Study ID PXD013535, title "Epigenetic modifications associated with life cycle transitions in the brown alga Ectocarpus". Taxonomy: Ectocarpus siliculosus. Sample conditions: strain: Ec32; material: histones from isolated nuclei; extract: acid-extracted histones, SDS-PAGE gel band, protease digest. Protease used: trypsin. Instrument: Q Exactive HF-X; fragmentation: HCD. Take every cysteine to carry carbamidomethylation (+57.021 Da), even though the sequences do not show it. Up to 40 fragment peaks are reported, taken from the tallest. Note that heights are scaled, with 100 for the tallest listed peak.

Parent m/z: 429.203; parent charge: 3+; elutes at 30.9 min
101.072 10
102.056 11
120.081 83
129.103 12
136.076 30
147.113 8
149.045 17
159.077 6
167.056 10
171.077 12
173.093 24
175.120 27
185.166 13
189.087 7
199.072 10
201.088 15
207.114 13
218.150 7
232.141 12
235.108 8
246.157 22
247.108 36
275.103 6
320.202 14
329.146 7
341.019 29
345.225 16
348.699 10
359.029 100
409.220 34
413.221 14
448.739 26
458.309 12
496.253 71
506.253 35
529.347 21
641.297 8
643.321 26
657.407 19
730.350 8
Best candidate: (pyro)-QYDAELHRDR
Estimated probability: 98%
Competing matches: none close
PTMs: cyclisation to pyroglutamate on the N-terminus
Formula: C54H80N18O19
Monoisotopic mass: 1284.5847 Da
Intensity explained: 24%
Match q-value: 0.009
Protein match: Large ribosomal subunit protein uL18 C-terminal eukaryotes domain-containing protein (Esi_0062_0008, D8LR22)
Marked peaks:
* 247.108 = a2
* 506.253 = y8++
* 136.076 = immonium Y
* 175.120 = y1
* 448.739 = y7++
* 413.221 = y6++
* 102.056 = immonium E
* 348.699 = y5++
* 101.072 = immonium Q
* 275.103 = b2